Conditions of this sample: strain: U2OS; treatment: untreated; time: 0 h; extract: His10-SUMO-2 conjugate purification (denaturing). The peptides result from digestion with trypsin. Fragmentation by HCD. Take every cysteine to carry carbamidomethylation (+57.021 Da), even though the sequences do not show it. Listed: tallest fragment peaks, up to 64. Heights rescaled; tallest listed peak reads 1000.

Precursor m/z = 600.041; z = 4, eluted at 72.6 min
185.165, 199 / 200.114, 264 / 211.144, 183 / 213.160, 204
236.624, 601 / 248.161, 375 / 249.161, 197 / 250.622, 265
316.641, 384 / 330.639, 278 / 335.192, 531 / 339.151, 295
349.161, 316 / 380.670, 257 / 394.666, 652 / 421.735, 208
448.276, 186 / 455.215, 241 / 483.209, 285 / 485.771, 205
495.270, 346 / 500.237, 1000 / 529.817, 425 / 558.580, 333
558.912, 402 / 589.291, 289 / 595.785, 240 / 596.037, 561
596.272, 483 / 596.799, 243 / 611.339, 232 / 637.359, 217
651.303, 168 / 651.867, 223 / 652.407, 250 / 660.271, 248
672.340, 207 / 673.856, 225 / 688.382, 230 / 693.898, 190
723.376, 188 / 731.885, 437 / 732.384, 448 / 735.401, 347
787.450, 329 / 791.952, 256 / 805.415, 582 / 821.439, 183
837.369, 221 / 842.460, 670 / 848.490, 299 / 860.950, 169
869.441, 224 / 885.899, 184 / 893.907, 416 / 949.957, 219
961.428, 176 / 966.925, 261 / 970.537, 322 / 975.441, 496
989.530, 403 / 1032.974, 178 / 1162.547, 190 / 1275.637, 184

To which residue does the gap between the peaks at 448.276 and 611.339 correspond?
With a residue mass of 163.063, tyrosine (Y) matches the gap of 163.063.

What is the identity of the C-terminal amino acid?
The residue is lysine (K).

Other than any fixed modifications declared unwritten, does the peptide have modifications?
Yes, it is modified: carbamylation on the N-terminus.

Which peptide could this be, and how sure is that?
* (+43.01)-RYHCQFCFQRFLYLSTK	99%

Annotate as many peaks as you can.
500.237 b3
394.666 b5++
805.415 y12++
596.037 prec-NH3++++ M+1
335.192 y3
975.441 b13++
596.272 b12+++
732.384 y11++ M+1
731.885 y11++
893.907 b12++
558.912 b11+++ M+1
248.161 y2
558.580 b11+++
483.209 b3-NH3
330.639 b4++
250.622 b3++
200.114 b1
966.925 b13-NH3++
660.271 b4
595.785 prec-NH3++++
611.339 y5
869.441 y13++
651.867 y10++
837.369 b11++
723.376 y11-NH3++
448.276 y4

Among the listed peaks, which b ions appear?
b1, b3, b4, b5, b11, b12 and b13.

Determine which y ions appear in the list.
y2, y3, y4, y5, y10, y11, y12 and y13.